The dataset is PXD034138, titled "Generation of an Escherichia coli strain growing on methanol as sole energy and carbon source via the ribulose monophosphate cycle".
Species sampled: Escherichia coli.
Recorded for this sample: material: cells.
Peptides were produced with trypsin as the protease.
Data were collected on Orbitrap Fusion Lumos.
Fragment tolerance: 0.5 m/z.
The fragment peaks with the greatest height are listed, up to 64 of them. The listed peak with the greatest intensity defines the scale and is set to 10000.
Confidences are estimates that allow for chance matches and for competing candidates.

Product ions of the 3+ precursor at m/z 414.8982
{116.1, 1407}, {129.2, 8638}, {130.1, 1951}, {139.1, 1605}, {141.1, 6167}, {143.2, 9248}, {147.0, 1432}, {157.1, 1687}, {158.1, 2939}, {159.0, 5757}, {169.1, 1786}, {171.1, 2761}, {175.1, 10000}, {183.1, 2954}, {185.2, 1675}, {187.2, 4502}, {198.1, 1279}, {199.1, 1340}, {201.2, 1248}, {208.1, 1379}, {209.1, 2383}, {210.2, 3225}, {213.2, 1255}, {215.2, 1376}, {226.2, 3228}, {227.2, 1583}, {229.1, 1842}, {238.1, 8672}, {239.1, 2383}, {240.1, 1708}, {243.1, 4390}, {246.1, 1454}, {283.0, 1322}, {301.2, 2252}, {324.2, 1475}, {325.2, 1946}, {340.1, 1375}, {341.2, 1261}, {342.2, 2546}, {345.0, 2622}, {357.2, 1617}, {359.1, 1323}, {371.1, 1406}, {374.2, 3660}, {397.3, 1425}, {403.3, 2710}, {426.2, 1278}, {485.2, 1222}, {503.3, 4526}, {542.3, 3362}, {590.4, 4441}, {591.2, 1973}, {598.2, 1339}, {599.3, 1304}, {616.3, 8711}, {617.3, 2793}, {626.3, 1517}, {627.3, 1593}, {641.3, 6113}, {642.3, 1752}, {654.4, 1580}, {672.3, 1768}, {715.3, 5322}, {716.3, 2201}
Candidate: GEVNKVIEQAR
Confidence: very high
Calculated monoisotopic mass: 1241.6728 Da | Mass error: -0.0 ppm | Intensity explained: 33% | Protein's organism: Escherichia coli
Labelled peaks:
{116.1, 1407} [none], {129.2, 8638} [none], {130.1, 1951} [none], {139.1, 1605} [none], {141.1, 6167} [none], {143.2, 9248} [none], {147.0, 1432} [none], {157.1, 1687} [y1-H2O], {158.1, 2939} [y1-NH3], {159.0, 5757} [a2], {169.1, 1786} [none], {171.1, 2761} [none], {175.1, 10000} [y1], {183.1, 2954} [none], {185.2, 1675} [none], {187.2, 4502} [b2], {198.1, 1279} [none], {199.1, 1340} [none], {201.2, 1248} [none], {208.1, 1379} [none], {209.1, 2383} [none], {210.2, 3225} [none], {213.2, 1255} [none], {215.2, 1376} [none], {226.2, 3228} [none], {227.2, 1583} [none], {229.1, 1842} [y2-NH3], {238.1, 8672} [none], {239.1, 2383} [none], {240.1, 1708} [none], {243.1, 4390} [none], {246.1, 1454} [y2], {283.0, 1322} [none], {301.2, 2252} [none], {324.2, 1475} [none], {325.2, 1946} [none], {340.1, 1375} [none], {341.2, 1261} [none], {342.2, 2546} [none], {345.0, 2622} [none], {357.2, 1617} [y3-NH3], {359.1, 1323} [none], {371.1, 1406} [none], {374.2, 3660} [y3], {397.3, 1425} [none], {403.3, 2710} [none], {426.2, 1278} [none], {485.2, 1222} [y4-H2O], {503.3, 4526} [y4], {542.3, 3362} [none], {590.4, 4441} [none], {591.2, 1973} [none], {598.2, 1339} [none], {599.3, 1304} [none], {616.3, 8711} [y5], {617.3, 2793} [y5 M+1], {626.3, 1517} [none], {627.3, 1593} [b6], {641.3, 6113} [none], {642.3, 1752} [none], {654.4, 1580} [none], {672.3, 1768} [none], {715.3, 5322} [y6], {716.3, 2201} [y6 M+1]